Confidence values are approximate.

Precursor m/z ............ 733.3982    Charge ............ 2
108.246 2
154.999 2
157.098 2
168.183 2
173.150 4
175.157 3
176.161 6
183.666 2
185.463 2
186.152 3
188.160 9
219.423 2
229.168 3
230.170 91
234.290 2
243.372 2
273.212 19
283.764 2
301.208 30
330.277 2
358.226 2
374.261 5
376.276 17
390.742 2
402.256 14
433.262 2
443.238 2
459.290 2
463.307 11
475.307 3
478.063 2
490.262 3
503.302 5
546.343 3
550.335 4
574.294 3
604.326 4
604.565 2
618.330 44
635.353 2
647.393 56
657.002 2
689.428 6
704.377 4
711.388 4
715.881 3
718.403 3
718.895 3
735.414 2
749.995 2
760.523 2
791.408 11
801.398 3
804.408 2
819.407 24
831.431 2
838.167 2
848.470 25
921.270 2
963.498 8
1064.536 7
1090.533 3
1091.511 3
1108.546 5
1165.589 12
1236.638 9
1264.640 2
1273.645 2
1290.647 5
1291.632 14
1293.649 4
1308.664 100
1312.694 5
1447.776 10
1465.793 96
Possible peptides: {"[TMT6plex]-ATTDNSPSSK[TMT6plex]": 0.99}
Theoretical neutral mass: 1464.7826 Da
Explained intensity: 64%
Bonds covered: 8 of 9
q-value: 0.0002
Protein match: Neuromodulin (Gap43, P06837)
Residues: 137-146
Neutral mass: 1464.782 Da
Stretches of unproven order: N5-S6
Ion assignments: 230.170 whole tag | 273.212 a1 | 301.208 b1 | 374.261 a2 | 376.276 y1 | 402.256 b2 | 463.307 y2 | 475.307 a3 | 503.302 b3 | 550.335 y3 | 574.294 y9-18^2 | 618.330 b4 | 647.393 y4 | 791.408 a6 | 801.398 b6-18 | 819.407 b6 | 848.470 y6 | 963.498 y7 | 1064.536 y8 | 1090.533 b9 | 1165.589 y9 | 1465.793 prec

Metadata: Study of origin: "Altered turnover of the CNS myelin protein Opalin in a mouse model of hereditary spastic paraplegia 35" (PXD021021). Species of origin: Mus musculus. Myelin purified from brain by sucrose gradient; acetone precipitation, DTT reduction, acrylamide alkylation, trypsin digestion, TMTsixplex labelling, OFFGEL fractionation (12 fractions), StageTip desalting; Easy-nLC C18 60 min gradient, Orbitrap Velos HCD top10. Sample details: material: brain myelin; mixed conditions: wild type and FA2H knockout at 6, 13 and 17 months. The proteins were cleaved with trypsin. Recorded on LTQ Orbitrap Velos. The peak lists were processed by MaxQuant, which moves fragments of known charge to their 1+ m/z.